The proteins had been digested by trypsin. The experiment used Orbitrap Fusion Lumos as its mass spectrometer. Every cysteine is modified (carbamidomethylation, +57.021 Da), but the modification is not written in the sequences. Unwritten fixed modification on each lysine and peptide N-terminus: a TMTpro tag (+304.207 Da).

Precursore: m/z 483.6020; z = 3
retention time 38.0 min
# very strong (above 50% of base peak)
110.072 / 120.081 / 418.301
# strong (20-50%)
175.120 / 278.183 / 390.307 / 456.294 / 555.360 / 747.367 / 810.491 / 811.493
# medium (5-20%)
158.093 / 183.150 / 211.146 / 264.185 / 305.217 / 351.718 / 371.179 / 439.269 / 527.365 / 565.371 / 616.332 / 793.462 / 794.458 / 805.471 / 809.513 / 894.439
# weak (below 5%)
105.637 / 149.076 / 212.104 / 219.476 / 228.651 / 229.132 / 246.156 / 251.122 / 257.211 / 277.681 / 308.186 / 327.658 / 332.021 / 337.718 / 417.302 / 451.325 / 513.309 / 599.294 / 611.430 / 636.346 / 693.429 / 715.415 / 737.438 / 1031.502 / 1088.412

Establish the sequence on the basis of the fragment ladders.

The precursor has m/z 483.6020 and charge 3+, which gives a neutral mass of 1447.784 Da.

From a start of water plus a proton (19.018), the y ions read from the C-terminal end:
y1 175.120: +156.102 = R
y2 246.156: +71.036 = A
y4 456.294: +210.138 = a gap that may be L/I + P (this step gives no order)
y5 616.332: +160.038 = C(+57.02)
y6 747.367: +131.035 = M
y7 894.439: +147.072 = F
y8 1031.502: +137.063 = H
MH+ exceeds the last y ion by 417.29, corresponding to L/I with the terminal +304.21

b ladder (N-terminus first), start = proton (1.007):
b1 418.301: +417.294 = L/I with the terminal +304.21
b2 555.360: +137.059 = H

What the steps support is LHFMC{210.138}AR; they leave the rest open. Any L could be I.

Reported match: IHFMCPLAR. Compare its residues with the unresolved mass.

The gap of 210.138 is PL, calculated 210.137.
Whole peptide: calculated 1447.775 Da, measured 1447.784.

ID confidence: high, 99%
Fragment ions: 110.072 [Imm-H], 120.081 [Imm-F], 158.093 [y1-NH3], 175.120 [y1], 183.150 [int PL-CO], 211.146 [int PL], 228.651 [y4²⁺], 229.132 [y2-NH3], 246.156 [y2], 278.183 [b2²⁺], 305.217 [whole tag], 351.718 [b3²⁺], 371.179 [int CPL], 390.307 [a1], 418.301 [b1], 439.269 [y4-NH3], 456.294 [y4], 527.365 [a2], 555.360 [b2], 616.332 [y5], 747.367 [y6], 894.439 [y7], 1031.502 [y8]